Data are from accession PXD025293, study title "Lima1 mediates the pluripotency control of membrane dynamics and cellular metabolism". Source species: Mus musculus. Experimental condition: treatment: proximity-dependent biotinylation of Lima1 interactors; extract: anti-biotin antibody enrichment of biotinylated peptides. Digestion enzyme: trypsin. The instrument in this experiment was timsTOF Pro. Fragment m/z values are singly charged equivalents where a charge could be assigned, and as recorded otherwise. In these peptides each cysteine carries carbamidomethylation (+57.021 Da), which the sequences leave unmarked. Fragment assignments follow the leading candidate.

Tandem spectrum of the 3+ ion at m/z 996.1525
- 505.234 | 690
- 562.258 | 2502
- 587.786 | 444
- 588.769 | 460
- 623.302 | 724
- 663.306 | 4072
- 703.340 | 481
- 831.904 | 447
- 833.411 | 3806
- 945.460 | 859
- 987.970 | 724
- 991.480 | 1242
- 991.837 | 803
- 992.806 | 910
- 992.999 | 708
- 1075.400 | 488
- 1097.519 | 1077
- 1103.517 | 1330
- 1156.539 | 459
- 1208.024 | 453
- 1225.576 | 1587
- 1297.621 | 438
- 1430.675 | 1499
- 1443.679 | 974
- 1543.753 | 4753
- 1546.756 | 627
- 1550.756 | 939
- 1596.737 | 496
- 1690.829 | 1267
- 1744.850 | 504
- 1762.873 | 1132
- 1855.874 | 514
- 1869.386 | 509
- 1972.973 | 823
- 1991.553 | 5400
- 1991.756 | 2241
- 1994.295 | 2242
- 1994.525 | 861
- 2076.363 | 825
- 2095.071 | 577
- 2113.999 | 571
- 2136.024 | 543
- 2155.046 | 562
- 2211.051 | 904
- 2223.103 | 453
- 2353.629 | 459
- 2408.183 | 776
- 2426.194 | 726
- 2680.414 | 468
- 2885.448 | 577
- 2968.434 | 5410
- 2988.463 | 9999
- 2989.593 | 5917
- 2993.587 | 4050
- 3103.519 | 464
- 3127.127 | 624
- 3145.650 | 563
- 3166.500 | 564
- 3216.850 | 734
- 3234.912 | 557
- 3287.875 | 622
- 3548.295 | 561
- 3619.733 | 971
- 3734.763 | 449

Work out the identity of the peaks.
505.234,y4
562.258,y5
663.306,y6
833.411,y8
1097.519,y10
1225.576,y11
1443.679,y13
1103.517,b9
587.786,b10²⁺
623.302,b11²⁺
1430.675,b13
1543.753,b14
1690.829,b15
945.460,b17²⁺
2211.051,b20
1156.539,b10-H2O
1744.850,b16-NH3
1972.973,b18-H2O
2136.024,b19-H2O
2408.183,b22-NH3

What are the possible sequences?
NTLHLDYVM(ox)AAANLFAQTYGLTGSQDR
Match confidence: 0.98